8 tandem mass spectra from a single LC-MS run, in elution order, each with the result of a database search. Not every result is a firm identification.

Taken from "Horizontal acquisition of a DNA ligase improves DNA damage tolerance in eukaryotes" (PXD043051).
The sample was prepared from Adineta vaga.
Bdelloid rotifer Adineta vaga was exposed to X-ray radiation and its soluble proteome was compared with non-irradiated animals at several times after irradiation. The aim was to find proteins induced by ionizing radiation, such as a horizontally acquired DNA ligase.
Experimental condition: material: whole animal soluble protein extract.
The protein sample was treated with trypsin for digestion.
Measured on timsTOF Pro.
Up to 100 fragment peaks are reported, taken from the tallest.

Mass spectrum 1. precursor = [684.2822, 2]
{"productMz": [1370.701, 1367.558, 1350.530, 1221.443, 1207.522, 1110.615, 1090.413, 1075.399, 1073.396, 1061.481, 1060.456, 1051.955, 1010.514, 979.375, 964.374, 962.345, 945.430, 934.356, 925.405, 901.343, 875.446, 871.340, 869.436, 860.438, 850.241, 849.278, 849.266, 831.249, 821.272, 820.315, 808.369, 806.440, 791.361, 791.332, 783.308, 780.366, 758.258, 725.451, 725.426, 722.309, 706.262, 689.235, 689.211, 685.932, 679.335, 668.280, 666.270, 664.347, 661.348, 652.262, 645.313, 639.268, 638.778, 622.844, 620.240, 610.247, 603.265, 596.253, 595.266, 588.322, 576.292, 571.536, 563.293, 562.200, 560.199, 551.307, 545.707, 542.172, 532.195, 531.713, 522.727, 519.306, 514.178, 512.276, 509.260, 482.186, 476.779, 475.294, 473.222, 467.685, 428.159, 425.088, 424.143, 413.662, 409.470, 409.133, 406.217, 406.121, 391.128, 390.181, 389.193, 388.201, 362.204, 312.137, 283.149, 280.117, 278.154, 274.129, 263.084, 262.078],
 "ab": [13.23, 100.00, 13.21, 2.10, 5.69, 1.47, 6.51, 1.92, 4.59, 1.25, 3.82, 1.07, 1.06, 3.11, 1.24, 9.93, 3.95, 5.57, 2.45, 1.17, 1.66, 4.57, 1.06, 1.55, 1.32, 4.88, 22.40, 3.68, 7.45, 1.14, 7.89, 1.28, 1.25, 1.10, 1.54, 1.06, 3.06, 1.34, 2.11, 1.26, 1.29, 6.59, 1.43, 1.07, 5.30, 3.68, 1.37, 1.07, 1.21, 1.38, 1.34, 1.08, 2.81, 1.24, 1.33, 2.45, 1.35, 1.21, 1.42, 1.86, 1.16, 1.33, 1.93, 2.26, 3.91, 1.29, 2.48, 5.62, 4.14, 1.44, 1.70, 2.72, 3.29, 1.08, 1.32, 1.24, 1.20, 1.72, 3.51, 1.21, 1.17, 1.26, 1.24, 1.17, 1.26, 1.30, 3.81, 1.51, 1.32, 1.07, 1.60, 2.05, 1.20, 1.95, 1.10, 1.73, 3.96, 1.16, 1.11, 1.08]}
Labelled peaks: y2+ +MK 278.15 | y3+ +Q 406.22 | y4+ +I 519.31 | y5+ +C[+57.0215] 679.34 | y6+ +E 808.37 | y7+ +H 945.43 | y7++ 473.22 | y8+ +D 1060.46 | y9+ +F 1207.52 | b4+ 560.20 | b5+ +E 689.24 | b6+ +C[+57.0215] 849.27 | b7+ +I 962.35 | b8+ +Q 1090.41 | b8++ 545.71 | b9+ +M 1221.44 | y3-H2O+ 388.20 | y3-NH3+ 389.19 | y6-NH3+ 791.33 | y9-H2O++ 595.27 | b4-H2O+ 542.17 | b6-H2O+ 831.25 | b8-NH3+ 1073.40 | a4+ 532.20 | a6+ 821.27 | a7+ 934.36 | parent+ 1367.56
Rank 1: C[+57.0215]FDHEC[+57.0215]IQMK 0.99
Molecular formula: C56H86N16O18S3
Calculated monoisotopic mass: 1366.5468 Da
Measured neutral mass: 1366.550 Da
Residues whose order the peaks leave open: none

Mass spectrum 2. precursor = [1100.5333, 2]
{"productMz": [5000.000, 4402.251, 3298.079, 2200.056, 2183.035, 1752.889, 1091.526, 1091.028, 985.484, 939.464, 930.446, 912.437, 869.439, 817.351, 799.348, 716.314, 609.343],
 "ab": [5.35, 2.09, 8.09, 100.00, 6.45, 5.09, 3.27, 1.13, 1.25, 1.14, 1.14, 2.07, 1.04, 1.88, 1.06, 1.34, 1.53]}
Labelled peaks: y5+ 609.34 | y16++ 869.44 | parent-H2O++ 1091.53 | parent+ 2200.06
Rank 1: YQNGNGFALTATHTDSPHLR 0.60; or none of these 0.40
Measured neutral mass: 2199.052 Da

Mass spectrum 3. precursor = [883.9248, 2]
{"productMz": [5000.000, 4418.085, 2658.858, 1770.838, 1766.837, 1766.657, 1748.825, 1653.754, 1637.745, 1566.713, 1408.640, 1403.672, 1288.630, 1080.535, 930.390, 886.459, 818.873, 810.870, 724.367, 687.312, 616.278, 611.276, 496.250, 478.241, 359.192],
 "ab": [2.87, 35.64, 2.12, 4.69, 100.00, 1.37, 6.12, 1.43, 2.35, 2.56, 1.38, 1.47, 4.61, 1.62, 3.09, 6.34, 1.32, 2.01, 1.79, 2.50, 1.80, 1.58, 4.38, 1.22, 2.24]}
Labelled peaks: y3+ +PDK 359.19 | y4+ +H 496.25 | y5+ +D 611.28 | y6+ +I 724.37 | y9+ +QDI 1080.54 | y11+ +HA 1288.63 | y12+ +D 1403.67 | y13+ +Y 1566.71 | y14+ +S 1653.75 | b5+ 616.28 | b6+ +A 687.31 | b8+ +QD 930.39 | b12+ 1408.64 | b14++ +PD 810.87 | y4-H2O+ 478.24 | y14-NH3++ 818.87 | parent+ 1766.84
Rank 1: LSYDHAQDIIDHPDK 0.99
Molecular formula: C77H115N21O27
Calculated monoisotopic mass: 1765.8271 Da
Measured neutral mass: 1765.835 Da
Residues whose order the peaks leave open: Q7-D8, P13-D14

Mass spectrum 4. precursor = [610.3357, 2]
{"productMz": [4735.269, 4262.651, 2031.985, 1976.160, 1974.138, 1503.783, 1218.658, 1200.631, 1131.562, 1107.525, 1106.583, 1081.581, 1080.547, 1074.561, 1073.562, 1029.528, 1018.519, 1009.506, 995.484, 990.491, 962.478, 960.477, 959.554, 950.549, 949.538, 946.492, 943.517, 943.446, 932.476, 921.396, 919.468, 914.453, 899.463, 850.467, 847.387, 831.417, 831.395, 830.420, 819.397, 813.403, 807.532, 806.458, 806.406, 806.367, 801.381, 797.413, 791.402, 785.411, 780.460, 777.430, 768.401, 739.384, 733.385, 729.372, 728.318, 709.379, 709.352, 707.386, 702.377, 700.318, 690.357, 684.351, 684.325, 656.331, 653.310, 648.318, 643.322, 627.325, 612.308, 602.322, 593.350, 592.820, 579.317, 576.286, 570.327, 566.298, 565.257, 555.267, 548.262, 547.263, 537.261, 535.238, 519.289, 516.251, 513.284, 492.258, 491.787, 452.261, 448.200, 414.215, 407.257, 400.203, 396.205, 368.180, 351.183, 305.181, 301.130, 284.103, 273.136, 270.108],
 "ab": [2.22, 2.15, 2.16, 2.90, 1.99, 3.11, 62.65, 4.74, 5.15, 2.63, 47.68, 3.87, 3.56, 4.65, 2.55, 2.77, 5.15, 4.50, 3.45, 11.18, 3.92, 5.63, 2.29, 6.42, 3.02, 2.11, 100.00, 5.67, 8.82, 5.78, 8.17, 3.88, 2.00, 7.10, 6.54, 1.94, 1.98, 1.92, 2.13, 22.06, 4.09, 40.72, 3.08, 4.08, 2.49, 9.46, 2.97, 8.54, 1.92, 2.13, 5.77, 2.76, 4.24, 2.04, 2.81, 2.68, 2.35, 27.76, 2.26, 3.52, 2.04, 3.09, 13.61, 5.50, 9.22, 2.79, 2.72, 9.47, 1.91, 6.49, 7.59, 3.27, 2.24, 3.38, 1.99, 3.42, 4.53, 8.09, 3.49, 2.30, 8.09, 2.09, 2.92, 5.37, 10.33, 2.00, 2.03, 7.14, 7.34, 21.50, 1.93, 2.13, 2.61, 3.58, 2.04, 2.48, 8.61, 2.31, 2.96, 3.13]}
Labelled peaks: y4+ 593.35 | y5+ +N 707.39 | y6+ +V 806.46 | y7+ +H 943.52 | y8+ +Y 1106.58 | b3+ +IYH 414.22 | b4+ +V 513.28 | b5+ +N 627.33 | b6+ +W 813.40 | b7+ +F 960.48 | b8+ +L 1073.56 | y5-NH3+ 690.36 | b3-H2O+ 396.21 | b7-NH3+ 943.45 | a6+ 785.41 | a7+ 932.48 | YH-CO internal 273.14 | YH internal 301.13 | NWF internal 448.20 | HVNW internal 537.26
Rank 1: IYHVNWFLK 0.99
Molecular formula: C62H86N14O12
Calculated monoisotopic mass: 1218.6550 Da
Measured neutral mass: 1218.657 Da
Residues whose order the peaks leave open: none

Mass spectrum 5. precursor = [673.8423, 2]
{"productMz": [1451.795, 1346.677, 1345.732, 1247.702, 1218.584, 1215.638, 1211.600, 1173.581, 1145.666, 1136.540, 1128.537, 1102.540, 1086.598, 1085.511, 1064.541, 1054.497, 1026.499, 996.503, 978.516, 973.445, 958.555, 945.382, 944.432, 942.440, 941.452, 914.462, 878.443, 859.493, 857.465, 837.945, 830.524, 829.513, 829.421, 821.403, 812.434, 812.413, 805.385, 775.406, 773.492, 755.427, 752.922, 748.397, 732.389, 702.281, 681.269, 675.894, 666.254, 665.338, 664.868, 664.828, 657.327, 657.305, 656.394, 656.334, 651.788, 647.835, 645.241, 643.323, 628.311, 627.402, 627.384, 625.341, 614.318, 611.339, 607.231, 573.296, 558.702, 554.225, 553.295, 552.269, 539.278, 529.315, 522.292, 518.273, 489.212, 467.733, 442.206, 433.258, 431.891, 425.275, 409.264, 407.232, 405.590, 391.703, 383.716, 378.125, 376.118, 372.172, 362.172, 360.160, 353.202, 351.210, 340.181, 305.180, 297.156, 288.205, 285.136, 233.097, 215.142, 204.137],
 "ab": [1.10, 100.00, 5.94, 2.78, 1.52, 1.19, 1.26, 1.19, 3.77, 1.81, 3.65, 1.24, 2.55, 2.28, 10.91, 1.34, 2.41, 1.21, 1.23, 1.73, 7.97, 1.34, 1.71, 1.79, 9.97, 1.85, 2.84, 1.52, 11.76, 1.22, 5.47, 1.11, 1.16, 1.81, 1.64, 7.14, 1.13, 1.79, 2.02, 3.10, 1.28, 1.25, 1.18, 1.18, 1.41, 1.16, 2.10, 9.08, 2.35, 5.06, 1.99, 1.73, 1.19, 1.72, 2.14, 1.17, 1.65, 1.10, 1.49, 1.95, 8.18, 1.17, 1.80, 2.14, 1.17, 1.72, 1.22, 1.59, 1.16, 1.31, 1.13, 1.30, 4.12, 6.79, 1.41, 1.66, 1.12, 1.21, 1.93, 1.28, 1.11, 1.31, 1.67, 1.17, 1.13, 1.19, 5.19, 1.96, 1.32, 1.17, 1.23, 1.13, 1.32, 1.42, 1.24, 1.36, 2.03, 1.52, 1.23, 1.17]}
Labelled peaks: y3+ +SAK 305.18 | y7+ 829.42 | y8+ +D 944.43 | b4+ 518.27 | b5+ +F 665.34 | b6+ +F 812.41 | b7+ +E 941.45 | parent-H2O++ 664.83 | parent+ 1346.68
Rank 1: FRVDFFETSAK 0.90
Molecular formula: C63H91N15O18
Calculated monoisotopic mass: 1345.6667 Da
Measured neutral mass: 1345.670 Da
Residues whose order the peaks leave open: F1-V3, S9-K11

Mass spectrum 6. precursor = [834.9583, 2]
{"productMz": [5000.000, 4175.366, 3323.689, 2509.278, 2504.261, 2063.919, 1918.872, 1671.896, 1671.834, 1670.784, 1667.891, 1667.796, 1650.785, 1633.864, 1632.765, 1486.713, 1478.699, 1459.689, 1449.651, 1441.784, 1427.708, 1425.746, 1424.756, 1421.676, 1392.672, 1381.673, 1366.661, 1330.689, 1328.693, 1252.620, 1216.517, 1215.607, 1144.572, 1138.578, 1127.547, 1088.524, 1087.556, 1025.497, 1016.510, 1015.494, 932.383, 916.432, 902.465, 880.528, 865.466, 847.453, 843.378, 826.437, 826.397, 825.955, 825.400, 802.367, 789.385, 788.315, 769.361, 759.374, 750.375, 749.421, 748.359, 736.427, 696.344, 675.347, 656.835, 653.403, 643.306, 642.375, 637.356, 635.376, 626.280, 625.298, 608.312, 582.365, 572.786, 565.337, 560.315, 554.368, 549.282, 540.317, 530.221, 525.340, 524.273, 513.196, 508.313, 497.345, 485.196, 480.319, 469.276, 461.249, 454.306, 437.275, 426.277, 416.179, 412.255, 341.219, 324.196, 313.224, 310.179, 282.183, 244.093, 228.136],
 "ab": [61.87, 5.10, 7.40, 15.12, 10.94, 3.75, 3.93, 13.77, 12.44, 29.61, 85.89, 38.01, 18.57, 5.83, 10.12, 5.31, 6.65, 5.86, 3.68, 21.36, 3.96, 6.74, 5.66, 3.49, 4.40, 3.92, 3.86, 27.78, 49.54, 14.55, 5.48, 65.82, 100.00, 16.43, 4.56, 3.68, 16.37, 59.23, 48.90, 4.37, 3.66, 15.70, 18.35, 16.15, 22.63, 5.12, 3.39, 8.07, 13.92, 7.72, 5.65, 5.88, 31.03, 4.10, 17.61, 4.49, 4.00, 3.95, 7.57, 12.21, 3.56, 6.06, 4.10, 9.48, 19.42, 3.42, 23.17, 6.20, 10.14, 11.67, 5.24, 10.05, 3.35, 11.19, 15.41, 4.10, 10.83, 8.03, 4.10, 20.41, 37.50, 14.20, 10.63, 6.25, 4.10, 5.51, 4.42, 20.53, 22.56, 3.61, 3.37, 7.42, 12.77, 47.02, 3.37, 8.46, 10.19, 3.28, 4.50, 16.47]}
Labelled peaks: y4+ 461.25 | y5+ +V 560.32 | y6+ +D 675.35 | y7+ +N 789.39 | y8+ +I 902.47 | y9+ +N 1016.51 | y10+ +A 1087.56 | y11+ +G 1144.57 | y11++ 572.79 | y12+ +A 1215.61 | y12++ 608.31 | y13+ +L 1328.69 | y14+ +I 1441.78 | b2+ +NL 228.14 | b3+ +I 341.22 | b4+ +L 454.31 | b5+ +A 525.34 | b6+ +G 582.37 | b7+ +A 653.40 | b9+ +NI 880.53 | y11-NH3+ 1127.55 | y14-NH3+ 1424.76 | b3-NH3+ 324.20 | b4-NH3+ 437.28 | b5-NH3+ 508.31 | b6-NH3+ 565.34 | b7-H2O+ 635.38 | b8-H2O+ 749.42 | a3+ 313.22 | a5+ 497.35 | a6+ 554.37 | parent-H2O++ 825.96 | parent-NH3++ 826.44
Rank 1: NLILAGANINDVTANR 0.65; or NLLLAGANINDVTANR 0.35
I/L variants: identical fragment masses.
Measured neutral mass: 1667.902 Da

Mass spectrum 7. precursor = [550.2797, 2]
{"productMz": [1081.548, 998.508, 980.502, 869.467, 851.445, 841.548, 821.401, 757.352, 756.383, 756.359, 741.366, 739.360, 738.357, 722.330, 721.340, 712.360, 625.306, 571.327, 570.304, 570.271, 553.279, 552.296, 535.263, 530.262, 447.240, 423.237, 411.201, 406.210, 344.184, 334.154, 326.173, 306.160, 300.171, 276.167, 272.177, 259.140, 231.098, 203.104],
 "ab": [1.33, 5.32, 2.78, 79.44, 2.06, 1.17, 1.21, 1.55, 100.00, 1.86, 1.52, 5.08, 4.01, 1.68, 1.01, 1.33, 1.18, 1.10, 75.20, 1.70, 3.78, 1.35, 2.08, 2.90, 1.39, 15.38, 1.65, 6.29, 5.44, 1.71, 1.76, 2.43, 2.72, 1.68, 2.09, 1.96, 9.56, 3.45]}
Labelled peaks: y2+ +TR 276.17 | y3+ +F 423.24 | y4+ +F 570.30 | y5+ +W 756.38 | y6+ +L 869.47 | y7+ +E 998.51 | b2+ +TE 231.10 | b3+ +L 344.18 | b4+ +W 530.26 | y2-NH3+ 259.14 | y3-NH3+ 406.21 | y4-H2O+ 552.30 | y4-NH3+ 553.28 | y5-NH3+ 739.36 | y7-H2O+ 980.50 | b3-H2O+ 326.17 | a2+ 203.10 | LW-CO internal 272.18 | LW internal 300.17 | WF-CO internal 306.16 | WF internal 334.15 | LWF internal 447.24
Rank 1: TELWFFTR 0.99
Molecular formula: C54H74N12O13
Calculated monoisotopic mass: 1098.5498 Da
Measured neutral mass: 1098.545 Da
Residues whose order the peaks leave open: T7-R8

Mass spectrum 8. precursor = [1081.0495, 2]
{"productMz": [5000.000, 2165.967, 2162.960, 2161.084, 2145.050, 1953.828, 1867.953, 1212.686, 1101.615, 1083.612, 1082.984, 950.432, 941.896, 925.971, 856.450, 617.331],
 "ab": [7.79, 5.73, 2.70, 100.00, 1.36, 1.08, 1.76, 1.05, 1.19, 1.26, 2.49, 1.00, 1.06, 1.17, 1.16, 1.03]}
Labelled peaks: y5+ 617.33 | y7-H2O+ 856.45 | parent+ 2161.08
Rank 1: TLEQTVQQLMDEKDLVDR 0.60; or none of these 0.40
Measured neutral mass: 2160.084 Da